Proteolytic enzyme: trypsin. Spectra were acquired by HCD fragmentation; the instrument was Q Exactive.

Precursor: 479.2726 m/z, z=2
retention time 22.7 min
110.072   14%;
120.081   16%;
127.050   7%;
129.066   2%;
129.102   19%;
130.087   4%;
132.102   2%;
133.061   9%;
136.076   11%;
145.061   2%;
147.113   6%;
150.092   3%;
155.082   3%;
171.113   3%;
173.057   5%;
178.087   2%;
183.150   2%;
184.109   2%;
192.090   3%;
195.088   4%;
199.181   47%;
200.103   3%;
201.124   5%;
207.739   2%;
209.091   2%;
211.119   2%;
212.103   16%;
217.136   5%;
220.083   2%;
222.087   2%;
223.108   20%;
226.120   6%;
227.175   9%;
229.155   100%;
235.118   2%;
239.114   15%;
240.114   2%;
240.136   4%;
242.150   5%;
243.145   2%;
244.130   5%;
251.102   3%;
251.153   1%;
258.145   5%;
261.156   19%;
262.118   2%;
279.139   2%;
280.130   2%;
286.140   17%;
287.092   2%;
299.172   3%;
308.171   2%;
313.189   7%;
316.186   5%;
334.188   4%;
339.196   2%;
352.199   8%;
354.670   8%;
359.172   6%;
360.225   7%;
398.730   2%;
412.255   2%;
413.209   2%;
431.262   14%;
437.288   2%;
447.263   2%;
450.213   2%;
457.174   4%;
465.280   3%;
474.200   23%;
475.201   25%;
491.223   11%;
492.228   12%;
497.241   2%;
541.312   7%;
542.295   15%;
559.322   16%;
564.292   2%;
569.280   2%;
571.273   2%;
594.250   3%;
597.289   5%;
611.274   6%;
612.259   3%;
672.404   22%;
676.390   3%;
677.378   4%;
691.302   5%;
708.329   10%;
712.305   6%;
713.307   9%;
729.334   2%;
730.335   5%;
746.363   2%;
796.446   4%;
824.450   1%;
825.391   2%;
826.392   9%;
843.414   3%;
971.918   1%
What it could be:
1. GDIIQAVNK (0.99)
Modifications: none; Molecular formula: C41H72N12O14; Intensity explained: 22%; Backbone bonds with an ion: 7 of 8; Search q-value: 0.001; Observed mass: 956.531 Da; Order not shown by the fragments: G1-D2
Ions assigned: {"y(1)": 147.113, "y(2)": 261.156, "y(3)": 360.225, "y(4)": 431.262, "y(5)": 559.322, "y(6)": 672.404, "b(2)": 173.057, "b(3)": 286.140, "y(1)-H2O": 129.102, "y(1)-NH3": 130.087, "y(2)-H2O": 243.145, "y(2)-NH3": 244.130, "y(5)-NH3": 542.295, "a(2)": 145.061, "a(3)": 258.145}